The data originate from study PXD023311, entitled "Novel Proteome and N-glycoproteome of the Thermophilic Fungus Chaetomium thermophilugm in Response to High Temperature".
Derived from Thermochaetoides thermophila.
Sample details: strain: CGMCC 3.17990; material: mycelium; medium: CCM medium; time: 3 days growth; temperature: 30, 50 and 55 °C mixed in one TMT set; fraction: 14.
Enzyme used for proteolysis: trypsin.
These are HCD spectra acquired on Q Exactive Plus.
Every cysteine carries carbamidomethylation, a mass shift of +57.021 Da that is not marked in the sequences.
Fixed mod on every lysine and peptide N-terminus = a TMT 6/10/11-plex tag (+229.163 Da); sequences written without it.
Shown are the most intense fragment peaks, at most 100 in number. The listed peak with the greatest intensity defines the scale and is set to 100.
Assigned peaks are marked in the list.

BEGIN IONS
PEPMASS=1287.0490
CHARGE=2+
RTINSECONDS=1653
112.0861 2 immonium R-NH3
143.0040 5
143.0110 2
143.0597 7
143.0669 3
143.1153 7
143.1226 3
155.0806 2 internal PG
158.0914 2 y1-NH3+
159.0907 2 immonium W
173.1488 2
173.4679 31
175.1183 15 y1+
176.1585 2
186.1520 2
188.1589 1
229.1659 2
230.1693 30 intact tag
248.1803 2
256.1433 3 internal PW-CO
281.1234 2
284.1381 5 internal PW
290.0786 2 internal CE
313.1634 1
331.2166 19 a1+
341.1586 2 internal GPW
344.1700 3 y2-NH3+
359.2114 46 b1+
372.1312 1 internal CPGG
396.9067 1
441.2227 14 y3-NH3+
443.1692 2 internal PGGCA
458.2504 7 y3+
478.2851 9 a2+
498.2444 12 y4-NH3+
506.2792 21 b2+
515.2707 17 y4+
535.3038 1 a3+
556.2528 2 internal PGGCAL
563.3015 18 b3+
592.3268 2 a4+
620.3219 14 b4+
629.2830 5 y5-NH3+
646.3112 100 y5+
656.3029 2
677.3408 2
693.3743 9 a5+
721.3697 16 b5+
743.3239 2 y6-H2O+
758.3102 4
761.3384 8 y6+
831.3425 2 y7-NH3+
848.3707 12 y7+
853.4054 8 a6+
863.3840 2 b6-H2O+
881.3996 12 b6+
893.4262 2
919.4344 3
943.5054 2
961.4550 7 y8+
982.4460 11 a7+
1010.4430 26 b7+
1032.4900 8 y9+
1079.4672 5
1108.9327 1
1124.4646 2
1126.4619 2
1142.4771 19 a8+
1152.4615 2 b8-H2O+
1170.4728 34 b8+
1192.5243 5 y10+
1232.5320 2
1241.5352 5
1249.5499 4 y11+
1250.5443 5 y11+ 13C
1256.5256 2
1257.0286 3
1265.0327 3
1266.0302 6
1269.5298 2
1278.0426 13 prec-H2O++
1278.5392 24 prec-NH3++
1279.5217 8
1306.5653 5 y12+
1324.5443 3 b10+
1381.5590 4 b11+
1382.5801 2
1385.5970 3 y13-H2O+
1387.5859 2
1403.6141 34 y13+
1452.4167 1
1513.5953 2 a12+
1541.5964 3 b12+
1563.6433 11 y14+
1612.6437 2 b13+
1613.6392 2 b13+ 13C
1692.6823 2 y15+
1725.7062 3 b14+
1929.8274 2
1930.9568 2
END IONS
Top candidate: EFGGTCECPGGCALSDMGPWR
Probability: 99%
Modified residues: only the fixed ones
Chemical formula: C104[13C]4H162N29[15N]O35S4
Calculated monoisotopic mass: 2572.0806 Da
Error: +1.1 ppm
Backbone bonds with an ion: 19 of 20
Taxon: Chaetomium thermophilum
Observed mass: 2572.083 Da